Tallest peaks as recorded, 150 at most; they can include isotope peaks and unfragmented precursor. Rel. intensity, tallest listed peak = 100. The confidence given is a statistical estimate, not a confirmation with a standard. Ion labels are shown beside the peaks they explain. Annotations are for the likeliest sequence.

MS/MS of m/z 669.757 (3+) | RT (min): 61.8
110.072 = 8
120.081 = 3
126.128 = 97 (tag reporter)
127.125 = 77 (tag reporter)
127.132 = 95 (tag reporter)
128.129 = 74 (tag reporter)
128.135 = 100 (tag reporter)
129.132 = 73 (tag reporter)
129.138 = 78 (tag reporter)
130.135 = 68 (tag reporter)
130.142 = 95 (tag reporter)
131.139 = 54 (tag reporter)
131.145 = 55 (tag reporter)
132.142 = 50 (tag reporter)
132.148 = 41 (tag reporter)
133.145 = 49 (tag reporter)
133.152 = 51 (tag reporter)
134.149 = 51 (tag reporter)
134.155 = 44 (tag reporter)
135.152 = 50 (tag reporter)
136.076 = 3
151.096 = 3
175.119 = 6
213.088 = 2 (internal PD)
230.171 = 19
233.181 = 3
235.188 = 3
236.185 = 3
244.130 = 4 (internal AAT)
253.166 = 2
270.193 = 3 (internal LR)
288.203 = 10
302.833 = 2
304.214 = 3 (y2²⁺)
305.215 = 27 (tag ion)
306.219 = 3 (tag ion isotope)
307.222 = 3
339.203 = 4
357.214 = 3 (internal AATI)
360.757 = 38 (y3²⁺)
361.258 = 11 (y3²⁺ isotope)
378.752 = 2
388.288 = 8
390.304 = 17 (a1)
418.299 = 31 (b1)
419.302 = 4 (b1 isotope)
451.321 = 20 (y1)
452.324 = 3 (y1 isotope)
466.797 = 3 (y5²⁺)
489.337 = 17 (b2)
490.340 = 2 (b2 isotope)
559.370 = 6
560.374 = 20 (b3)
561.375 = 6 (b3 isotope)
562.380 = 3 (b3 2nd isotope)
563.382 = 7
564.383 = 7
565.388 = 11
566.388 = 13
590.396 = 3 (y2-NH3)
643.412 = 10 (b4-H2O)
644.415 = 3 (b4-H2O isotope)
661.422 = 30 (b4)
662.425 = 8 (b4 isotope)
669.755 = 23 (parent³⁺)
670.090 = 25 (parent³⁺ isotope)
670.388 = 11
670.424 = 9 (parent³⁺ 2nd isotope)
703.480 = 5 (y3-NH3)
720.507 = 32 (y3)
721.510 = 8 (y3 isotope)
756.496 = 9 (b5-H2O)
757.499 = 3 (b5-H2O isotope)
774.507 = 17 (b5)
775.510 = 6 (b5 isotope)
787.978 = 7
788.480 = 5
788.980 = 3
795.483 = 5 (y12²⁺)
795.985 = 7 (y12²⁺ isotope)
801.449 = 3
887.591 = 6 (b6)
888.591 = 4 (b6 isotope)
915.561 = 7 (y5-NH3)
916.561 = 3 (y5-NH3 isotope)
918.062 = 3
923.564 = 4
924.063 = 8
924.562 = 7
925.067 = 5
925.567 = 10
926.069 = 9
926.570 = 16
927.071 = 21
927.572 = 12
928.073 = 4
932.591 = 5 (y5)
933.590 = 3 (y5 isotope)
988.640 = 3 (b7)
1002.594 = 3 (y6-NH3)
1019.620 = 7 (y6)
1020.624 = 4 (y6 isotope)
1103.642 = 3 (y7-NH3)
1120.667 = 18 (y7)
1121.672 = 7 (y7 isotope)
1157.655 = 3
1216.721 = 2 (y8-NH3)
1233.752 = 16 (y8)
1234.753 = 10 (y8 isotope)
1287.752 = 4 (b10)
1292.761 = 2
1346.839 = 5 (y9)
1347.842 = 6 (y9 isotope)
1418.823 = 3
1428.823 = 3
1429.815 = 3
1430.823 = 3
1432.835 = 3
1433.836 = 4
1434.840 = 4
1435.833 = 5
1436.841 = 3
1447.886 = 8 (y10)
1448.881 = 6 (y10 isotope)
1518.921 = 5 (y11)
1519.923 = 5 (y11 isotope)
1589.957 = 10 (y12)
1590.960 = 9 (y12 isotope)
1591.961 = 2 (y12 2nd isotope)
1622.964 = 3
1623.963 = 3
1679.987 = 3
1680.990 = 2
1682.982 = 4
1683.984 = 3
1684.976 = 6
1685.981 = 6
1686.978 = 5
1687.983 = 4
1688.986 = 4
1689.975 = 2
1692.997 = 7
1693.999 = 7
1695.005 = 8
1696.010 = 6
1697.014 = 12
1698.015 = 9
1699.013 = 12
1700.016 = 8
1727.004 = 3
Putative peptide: (+304.21)-IAATILTSPDLRK(+304.21)
Certainty: near certain, 99%
Close rivals: none found
Calculated mass: 2006.2385 Da
Explained intensity: 82%
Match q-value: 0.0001
Source protein: Aspartate aminotransferase, mitochondrial (Got2, P05202)
Species: Mus musculus
Precursor neutral mass: 2006.249 Da

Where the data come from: The sample comes from Mus musculus. Experimental condition: run type: fraction series; material: liver; fraction: 15. Digestion protease: trypsin. For these measurements the instrument was Orbitrap Exploris 480 and fragmentation was done by HCD.